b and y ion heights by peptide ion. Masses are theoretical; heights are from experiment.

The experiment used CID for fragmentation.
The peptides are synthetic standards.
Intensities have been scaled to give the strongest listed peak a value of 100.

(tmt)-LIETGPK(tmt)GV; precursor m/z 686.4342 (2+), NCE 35
315.213[24] = y4 2+
343.254[69] = b1
456.338[50] = b2
458.769[2] = y7 2+
532.366[7] = y3
585.381[100] = b3
599.384[77] = b7 2+
627.895[40] = b8 2+
629.418[47] = y4
743.450[31] = b5
787.488[79] = y6
840.503[1] = b6
916.530[64] = y7
1029.614[74] = y8
1197.761[5] = b7

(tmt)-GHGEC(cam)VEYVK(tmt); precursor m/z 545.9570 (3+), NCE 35
305.661[4] = b4 2+
319.707[1] = y3 2+
376.276[48] = y1
385.676[23] = b5 2+
424.251[4] = b2
435.210[25] = b6 2+
475.344[39] = y2
481.272[1] = b3
499.732[100] = b7 2+
513.778[3] = y6 2+
581.263[73] = b8 2+
610.315[6] = b4
630.798[19] = b9 2+
638.407[42] = y3
767.450[27] = y4
770.345[3] = b5
866.518[3] = y5
869.414[4] = b6
998.456[2] = b7

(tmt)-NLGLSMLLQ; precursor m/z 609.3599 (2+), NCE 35
260.160[18] = y2
344.213[5] = b1
373.245[10] = y3
457.297[5] = b2
504.285[8] = y4
514.319[5] = b3
591.317[64] = y5
627.403[26] = b4
714.435[8] = b5
845.475[28] = b6
958.559[59] = b7
1071.643[100] = b8

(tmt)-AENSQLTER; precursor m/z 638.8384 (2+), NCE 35
259.650[4] = y4 2+
301.207[27] = b1
304.162[7] = y2
405.209[9] = y3
424.217[5] = y7 2+
430.250[46] = b2
488.738[5] = y8 2+
518.293[16] = y4
544.293[36] = b3
631.325[30] = b4
646.352[2] = y5
733.384[20] = y6
759.383[73] = b5
847.427[71] = y7
872.468[68] = b6
973.515[41] = b7
976.469[41] = y8
1102.558[100] = b8

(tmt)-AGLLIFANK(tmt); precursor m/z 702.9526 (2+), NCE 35
301.207[10] = b1
358.229[16] = b2
376.276[17] = y1
471.313[51] = b3
490.319[27] = y2
561.356[41] = y3
584.397[100] = b4
697.481[16] = b5
708.424[43] = y4
821.508[54] = y5
844.549[30] = b6
915.586[20] = b7
934.592[39] = y6
1029.629[11] = b8
1047.676[8] = y7
1104.698[22] = y8

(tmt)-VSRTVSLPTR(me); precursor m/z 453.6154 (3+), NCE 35
189.135[34] = y1
194.121[5] = y3 2+
250.663[1] = y4 2+
286.690[47] = b3 2+
290.182[4] = y2
294.179[2] = y5 2+
329.239[14] = b1
337.213[12] = b4 2+
343.713[3] = y6 2+
386.748[2] = b5 2+
387.235[70] = y3
416.271[17] = b2
430.264[20] = b6 2+
472.288[5] = y8 2+
486.806[50] = b7 2+
500.319[18] = y4
515.804[6] = y9 2+
535.332[20] = b8 2+
572.372[39] = b3
585.856[100] = b9 2+
587.351[75] = y5
686.420[16] = y6
772.488[1] = b5
787.467[18] = y7
859.520[2] = b6
972.604[6] = b7

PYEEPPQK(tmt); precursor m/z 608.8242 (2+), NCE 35
261.123[18] = b2
349.724[78] = y4 2+
376.276[12] = y1
390.166[16] = b3
414.245[2] = y5 2+
478.766[1] = y6 2+
504.334[5] = y2
519.209[75] = b4
560.298[5] = y7 2+
601.387[27] = y3
616.261[2] = b5
698.440[100] = y4
827.482[10] = y5
841.373[2] = b7
956.525[4] = y6

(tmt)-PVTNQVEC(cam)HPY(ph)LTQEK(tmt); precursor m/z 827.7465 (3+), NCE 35
327.223[1] = b1
376.276[34] = y1
424.258[1] = y5 2+
426.291[15] = b2
505.318[14] = y2
527.339[7] = b3
545.773[3] = y6 2+
594.299[92] = y7 2+
633.377[37] = y3
641.382[9] = b4
647.824[40] = b9 2+
662.829[22] = y8 2+
696.351[5] = b10 2+
734.425[65] = y4
742.844[8] = y9 2+
769.441[28] = b5
807.365[26] = y10 2+
817.865[8] = b11 2+
847.509[22] = y5
856.899[7] = y11 2+
868.509[23] = b6
874.407[9] = b12 2+
920.929[2] = y12 2+
977.950[9] = y13 2+
988.961[7] = b14 2+
997.552[53] = b7
1028.474[10] = y14 2+
1053.482[19] = b15 2+
1078.008[6] = y15 2+
1090.538[14] = y6
1157.582[40] = b8
1187.591[100] = y7
1294.641[40] = b9
1324.650[1] = y8

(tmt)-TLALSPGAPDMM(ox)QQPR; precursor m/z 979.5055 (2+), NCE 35
331.218[8] = b1
444.302[25] = b2
515.339[50] = b3
628.423[58] = b4
715.455[100] = b5
806.365[33] = y6
869.529[8] = b7
940.567[42] = b8
1018.444[25] = y8
1146.503[8] = y10
1152.646[42] = b10
1243.556[83] = y11
1330.588[33] = y12
1443.672[17] = y13
1514.709[8] = y14

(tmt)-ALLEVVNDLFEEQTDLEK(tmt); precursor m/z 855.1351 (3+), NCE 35
301.207[14] = b1
376.276[100] = y1
414.291[7] = b2
481.771[2] = y6 2+
505.318[65] = y2
527.375[6] = b3
546.293[5] = y7 2+
610.814[7] = y8 2+
618.402[26] = y3
656.418[18] = b4
684.348[10] = y9 2+
733.429[39] = y4
740.890[5] = y10 2+
755.486[50] = b5
798.404[11] = y11 2+
834.477[48] = y5
904.959[2] = y13 2+
954.494[2] = y14 2+
962.536[12] = y6
968.598[9] = b7
1019.015[2] = y15 2+
1075.557[2] = y16 2+
1083.625[13] = b8
1091.578[10] = y7
1132.099[2] = y17 2+
1196.709[32] = b9
1220.621[8] = y8
1343.777[30] = b10
1367.689[8] = y9
1472.820[16] = b11
1480.773[3] = y10
1601.862[8] = b12
1729.921[2] = b13